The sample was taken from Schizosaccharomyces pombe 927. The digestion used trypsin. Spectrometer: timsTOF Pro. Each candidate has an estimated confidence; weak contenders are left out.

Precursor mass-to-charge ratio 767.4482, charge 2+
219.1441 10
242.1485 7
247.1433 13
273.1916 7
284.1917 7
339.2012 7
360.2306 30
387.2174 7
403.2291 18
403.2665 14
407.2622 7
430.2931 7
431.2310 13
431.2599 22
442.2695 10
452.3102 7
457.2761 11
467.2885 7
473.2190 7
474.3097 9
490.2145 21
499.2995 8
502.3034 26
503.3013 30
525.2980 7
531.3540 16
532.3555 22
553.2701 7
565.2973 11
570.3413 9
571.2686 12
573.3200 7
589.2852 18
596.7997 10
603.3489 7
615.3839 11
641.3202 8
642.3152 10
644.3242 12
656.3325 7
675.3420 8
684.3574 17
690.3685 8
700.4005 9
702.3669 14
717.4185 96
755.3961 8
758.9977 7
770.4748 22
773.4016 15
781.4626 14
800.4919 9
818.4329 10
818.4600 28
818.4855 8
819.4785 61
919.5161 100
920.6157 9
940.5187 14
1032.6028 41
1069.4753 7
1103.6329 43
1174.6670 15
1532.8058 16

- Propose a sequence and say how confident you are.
  VFIAALTTGETVLAK
Match confidence: 99%

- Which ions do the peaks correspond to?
  b2	247.1433
b3	360.2306
b4	431.2599
a5	474.3097
b5	502.3034
y5	531.3540
b6	615.3839
y7-NH3	700.4005
y7	717.4185
y8	818.4600
y9	919.5161
y10	1032.6028
y11	1103.6329
y12	1174.6670

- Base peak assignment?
  That peak, m/z 919.5161, is y9: the last 9 residues (TTGETVLAK), charge 1+.

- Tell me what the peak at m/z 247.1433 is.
  The signal at m/z 247.1433 is annotated b2: the first 2 residues (VF), charge 1+.